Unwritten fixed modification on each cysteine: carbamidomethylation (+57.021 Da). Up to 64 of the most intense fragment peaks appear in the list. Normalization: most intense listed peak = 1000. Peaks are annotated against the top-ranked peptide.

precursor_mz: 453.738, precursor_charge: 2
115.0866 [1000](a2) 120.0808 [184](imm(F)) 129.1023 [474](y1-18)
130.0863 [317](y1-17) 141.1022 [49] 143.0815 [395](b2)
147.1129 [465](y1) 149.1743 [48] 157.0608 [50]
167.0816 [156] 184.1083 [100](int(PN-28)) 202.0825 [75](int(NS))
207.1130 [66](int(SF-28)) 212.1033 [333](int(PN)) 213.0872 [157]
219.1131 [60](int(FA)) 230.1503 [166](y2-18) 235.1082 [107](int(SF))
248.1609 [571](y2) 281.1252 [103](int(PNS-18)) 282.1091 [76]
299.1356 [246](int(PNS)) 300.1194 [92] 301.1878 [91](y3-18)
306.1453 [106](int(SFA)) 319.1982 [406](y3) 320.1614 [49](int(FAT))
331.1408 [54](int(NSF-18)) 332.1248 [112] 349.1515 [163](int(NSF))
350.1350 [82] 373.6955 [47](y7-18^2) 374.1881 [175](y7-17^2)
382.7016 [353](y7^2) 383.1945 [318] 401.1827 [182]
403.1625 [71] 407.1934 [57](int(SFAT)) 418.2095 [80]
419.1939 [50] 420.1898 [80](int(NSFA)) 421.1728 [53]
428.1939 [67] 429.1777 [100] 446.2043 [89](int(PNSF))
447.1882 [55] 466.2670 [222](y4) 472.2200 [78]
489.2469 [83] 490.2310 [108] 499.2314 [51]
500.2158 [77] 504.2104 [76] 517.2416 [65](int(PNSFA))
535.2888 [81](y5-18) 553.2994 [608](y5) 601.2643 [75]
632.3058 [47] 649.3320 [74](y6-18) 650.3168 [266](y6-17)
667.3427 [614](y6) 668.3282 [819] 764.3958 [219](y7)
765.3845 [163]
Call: AAPNSFATK
Confidence: 99%
PTMs: none
Calculated monoisotopic mass: 905.4607 Da
Protein: Pyruvate synthase (nifJ, D5RD18)
Protein's organism: Fusobacterium nucleatum

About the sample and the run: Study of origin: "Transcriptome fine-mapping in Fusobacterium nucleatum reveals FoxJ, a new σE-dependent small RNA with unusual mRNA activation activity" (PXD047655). Sampled organism(s): Fusobacterium nucleatum subsp. nucleatum ATCC 23726. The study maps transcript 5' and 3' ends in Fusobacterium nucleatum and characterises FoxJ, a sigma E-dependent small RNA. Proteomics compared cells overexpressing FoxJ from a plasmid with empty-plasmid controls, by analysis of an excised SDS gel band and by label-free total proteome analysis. Sample details: strain: ATCC 23726; material: cells; genome: NZ_CP028109.1. Protein cleavage by trypsin. Precursors were fragmented using HCD; instrument: Orbitrap Fusion.